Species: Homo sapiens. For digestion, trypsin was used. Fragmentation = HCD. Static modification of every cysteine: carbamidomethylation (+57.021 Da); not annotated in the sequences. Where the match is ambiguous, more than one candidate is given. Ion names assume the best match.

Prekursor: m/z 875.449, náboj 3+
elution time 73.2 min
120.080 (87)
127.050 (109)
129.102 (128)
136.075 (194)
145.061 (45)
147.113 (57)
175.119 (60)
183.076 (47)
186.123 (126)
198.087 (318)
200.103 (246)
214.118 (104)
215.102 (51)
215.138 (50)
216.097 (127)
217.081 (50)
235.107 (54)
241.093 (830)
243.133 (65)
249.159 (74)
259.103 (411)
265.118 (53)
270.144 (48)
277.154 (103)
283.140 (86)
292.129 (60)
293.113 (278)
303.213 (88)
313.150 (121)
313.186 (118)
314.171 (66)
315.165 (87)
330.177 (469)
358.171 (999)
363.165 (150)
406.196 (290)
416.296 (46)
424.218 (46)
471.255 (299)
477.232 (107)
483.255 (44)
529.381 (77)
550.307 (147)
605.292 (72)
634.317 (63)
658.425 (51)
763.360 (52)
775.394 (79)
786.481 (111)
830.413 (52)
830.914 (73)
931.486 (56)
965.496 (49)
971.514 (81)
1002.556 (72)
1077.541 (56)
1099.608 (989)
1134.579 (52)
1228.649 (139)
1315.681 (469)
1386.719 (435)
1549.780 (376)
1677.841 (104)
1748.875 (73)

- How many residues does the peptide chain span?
  Its length is 22 residues.

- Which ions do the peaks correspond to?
  129.102	y1-18
136.075	immonium Y
145.061	b1
147.113	y1
186.123	NV-28 internal
200.103	AQ internal
214.118	NV internal
215.138	EL-28 internal
217.081	SE internal
235.107	YA internal
241.093	b2-18
243.133	EL internal
249.159	LY-28 internal
259.103	b2
265.118	YE-28 internal
277.154	LY internal
292.129	QY internal
293.113	YE internal
303.213	y2
313.186	LAQ internal
314.171	ELA internal
330.177	a3
358.171	b3
363.165	AQY internal
406.196	LYE internal
416.296	y3
471.255	b4
477.232	YELA internal
529.381	y4
550.307	y9^2+
634.317	b5
658.425	y5
763.360	b6
775.394	y13^2+
786.481	y6
830.413	y14-18^2+
830.914	y14-17^2+
931.486	y16^2+
1002.556	y8
1077.541	y18^2+
1099.608	y9
1228.649	y10
1315.681	y11
1386.719	y12
1549.780	y13
1677.841	y14
1748.875	y15

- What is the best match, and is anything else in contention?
    (+43.01)-TNVLYELAQYASEPSEQELLRK (99%)

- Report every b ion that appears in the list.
  b1, b2, b3, b4, b5 and b6.